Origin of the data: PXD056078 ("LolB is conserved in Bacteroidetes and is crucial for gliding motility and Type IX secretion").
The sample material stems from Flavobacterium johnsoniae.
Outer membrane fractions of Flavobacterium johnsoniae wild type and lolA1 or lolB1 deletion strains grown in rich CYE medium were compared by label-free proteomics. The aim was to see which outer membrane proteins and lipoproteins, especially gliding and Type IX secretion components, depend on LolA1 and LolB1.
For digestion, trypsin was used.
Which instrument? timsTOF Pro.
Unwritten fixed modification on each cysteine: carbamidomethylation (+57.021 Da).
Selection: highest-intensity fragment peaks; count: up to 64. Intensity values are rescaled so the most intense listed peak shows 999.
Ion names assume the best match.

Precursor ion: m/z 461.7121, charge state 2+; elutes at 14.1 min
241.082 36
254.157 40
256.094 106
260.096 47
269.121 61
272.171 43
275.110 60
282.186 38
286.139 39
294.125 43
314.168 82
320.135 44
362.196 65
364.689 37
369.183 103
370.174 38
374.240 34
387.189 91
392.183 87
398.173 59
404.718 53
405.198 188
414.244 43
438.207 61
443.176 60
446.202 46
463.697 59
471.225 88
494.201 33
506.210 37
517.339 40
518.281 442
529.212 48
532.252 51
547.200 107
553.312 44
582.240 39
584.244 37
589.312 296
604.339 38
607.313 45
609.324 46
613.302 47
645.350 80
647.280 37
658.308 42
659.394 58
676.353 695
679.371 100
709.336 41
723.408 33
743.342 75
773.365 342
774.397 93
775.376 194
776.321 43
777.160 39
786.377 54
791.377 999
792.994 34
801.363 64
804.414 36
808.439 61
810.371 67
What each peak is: 791.377 -> y7; 676.353 -> y6; 518.281 -> y4; 773.365 -> y7-H2O; 589.312 -> y5; 405.198 -> y3; 387.189 -> y3-H2O; 776.321 -> b7; 647.280 -> b6
Sequence: MDSALEEK (firm)
PTMs: none | Elemental formula: C37H63N9O16S | Calculated monoisotopic mass: 921.4113 Da | Share of listed intensity explained: 50% | Bonds covered: 7 of 7 | From protein: O-succinylbenzoic acid--CoA ligase (SAMN05444388_102338, A0A1M5J128) | Neutral mass: 921.410 Da